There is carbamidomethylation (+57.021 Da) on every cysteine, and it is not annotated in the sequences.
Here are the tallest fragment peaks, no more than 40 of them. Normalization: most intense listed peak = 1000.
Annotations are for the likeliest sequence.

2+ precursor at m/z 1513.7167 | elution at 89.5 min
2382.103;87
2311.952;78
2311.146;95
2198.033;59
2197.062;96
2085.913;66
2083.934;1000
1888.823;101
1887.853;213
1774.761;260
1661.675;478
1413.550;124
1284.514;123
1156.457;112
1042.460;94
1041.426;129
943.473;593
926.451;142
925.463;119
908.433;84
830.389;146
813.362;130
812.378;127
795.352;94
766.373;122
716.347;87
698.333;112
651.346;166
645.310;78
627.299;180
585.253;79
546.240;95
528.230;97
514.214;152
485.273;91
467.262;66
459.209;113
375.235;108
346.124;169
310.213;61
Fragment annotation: 375.235 = y3 +TVR; 651.346 = y5 +FE; 766.373 = y6 +D; 1041.426 = y8 +CD; 1156.457 = y9 +D; 1284.514 = y10 +Q; 1413.550 = y11 +E; 1661.675 = y13 +FT; 1774.761 = y14 +L; 1887.853 = y15 +L; 2197.062 = y18 +LPV; 346.124 = b3 +TDE; 459.209 = b4 +L; 546.240 = b5 +S; 645.310 = b6 +V; 716.347 = b7 +A; 830.389 = b8 +N; 943.473 = b9 +L; 528.230 = b5-H2O; 627.299 = b6-H2O; 698.333 = b7-H2O; 812.378 = b8-H2O; 813.362 = b8-NH3; 925.463 = b9-H2O; 926.451 = b9-NH3; 310.213 = internal-LPV
Candidate: TDELSVANLPVLLFTEQDCDDFETVR
Reliability: very high, 99%
PTMs: only the fixed ones | Formula: C131H204N32O48S | Backbone bonds with an ion: 17 of 25 | Protein: 27 kDa hemolymph protein (PSYICH_LOCUS15510, A0A9P0DDS2) | Organism: Psylliodes chrysocephalus | Neutral mass: 3025.419 Da | Order not shown by the fragments: T1-E3, P10-V11, F14-T15, C19-D20, F22-E23, T24-R26

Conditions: Organism of origin: Psylliodes chrysocephalus. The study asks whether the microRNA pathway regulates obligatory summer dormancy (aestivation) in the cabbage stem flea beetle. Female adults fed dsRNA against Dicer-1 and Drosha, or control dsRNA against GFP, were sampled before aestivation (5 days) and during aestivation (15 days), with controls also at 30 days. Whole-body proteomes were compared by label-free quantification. The sample: material: whole body, adult females (pool of 4). Proteolysis was carried out with trypsin. MS/MS on Q Exactive, fragmentation by HCD.